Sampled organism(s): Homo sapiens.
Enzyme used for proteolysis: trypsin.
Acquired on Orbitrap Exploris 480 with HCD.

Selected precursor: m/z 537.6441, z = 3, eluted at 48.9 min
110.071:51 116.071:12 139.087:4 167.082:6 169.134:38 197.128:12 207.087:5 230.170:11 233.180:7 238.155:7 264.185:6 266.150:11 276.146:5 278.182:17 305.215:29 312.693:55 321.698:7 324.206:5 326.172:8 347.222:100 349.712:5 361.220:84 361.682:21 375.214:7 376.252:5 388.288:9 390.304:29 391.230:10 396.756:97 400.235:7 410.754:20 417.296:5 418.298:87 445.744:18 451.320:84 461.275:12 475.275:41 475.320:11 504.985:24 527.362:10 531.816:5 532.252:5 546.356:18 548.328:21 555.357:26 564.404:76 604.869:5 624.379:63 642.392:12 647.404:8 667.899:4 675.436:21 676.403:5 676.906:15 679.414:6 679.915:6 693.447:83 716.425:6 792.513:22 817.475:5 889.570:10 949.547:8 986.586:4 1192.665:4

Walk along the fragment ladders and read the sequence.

Given a precursor m/z of 537.6441 and a charge of 3+, the neutral mass equals 1609.910 Da.

The y series is read from the C-terminus and starts from water plus a proton (19.018):
y1 451.320: +432.302 = K(+304.21)
y2 564.404: +113.084 = L/I
y3 693.447: +129.043 = E
y4 792.513: +99.066 = V
y5 889.570: +97.057 = P
From the last y ion to the whole peptide (MH+): 721.35 = a gap (residues unknown)

b series, read from the N-terminus, starting from a proton (1.007):
b1 418.298: +417.291 = L/I with the terminal +304.21
b2 555.357: +137.059 = H

From b 555.357, y 889.570 and the neutral mass: 167.00 = S(+79.97)

Record: peptide [+304.2071]-IHS[+79.9663]PVELK[+304.2071], matched; mass 1609.909 Da, calculated. The ladders do not distinguish L from I.

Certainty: very high
Fragment ions:
mz,ion
110.07,Imm-H
169.13,int(PV-CO)
197.13,int(PV)
278.18,b2++
305.22,whole tag
312.69,b3-H3PO4++
326.17,int(PVE)
361.22,b4-H3PO4++
361.68,b3++
390.30,a1
410.75,b5-H3PO4++
418.30,b1
451.32,y1
475.28,b6-H3PO4++
504.99,precursor-H3PO4+++
527.36,a2
531.82,b7-H3PO4++
548.33,y7-H3PO4++
555.36,b2
564.40,y2
624.38,b3-H3PO4
675.44,y3-H2O
693.45,y3
792.51,y4
889.57,y5
949.55,b6-H3PO4